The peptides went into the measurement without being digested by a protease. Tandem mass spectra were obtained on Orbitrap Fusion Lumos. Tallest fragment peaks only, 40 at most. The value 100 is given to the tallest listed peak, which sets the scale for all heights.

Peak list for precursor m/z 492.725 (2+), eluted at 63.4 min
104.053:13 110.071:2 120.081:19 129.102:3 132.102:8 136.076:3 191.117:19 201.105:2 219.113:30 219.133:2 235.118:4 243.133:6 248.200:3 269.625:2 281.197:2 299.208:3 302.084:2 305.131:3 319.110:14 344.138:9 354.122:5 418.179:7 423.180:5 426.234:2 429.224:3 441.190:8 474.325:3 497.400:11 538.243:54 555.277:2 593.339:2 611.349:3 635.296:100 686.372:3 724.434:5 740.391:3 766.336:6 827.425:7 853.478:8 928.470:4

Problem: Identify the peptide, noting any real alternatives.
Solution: FAMPPPHGM (99%)

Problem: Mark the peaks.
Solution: {"y3": 344.138, "y4": 441.190, "y5": 538.243, "y5²⁺": 269.625, "y6": 635.296, "y7": 766.336, "b2": 219.113, "y4-H2O": 423.180, "a2": 191.117, "int. PH": 235.118, "int. PPPH": 429.224, "M immonium": 104.053, "H immonium": 110.071, "F immonium": 120.081}

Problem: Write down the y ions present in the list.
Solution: y3, y4, y5, y6 and y7.

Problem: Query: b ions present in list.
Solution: b2.

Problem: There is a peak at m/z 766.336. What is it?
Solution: m/z 766.336 = y7; the last 7 residues (MPPPHGM), charge 1+.